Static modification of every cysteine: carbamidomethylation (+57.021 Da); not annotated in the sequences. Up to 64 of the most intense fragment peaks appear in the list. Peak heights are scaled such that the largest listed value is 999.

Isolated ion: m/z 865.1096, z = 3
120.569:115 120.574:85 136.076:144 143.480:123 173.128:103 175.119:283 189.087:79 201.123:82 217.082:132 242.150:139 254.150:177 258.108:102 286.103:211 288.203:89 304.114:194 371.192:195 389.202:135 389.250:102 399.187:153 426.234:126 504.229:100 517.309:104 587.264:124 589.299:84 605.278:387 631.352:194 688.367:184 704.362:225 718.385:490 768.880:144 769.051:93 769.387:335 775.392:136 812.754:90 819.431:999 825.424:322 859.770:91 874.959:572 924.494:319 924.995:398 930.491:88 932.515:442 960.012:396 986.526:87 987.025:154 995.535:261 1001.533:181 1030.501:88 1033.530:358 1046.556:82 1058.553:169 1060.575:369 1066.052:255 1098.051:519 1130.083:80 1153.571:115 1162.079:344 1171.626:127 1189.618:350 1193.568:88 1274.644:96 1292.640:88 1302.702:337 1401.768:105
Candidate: unidentified

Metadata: The peptides come from proteins digested with trypsin. The peptides were measured on Orbitrap Ascend.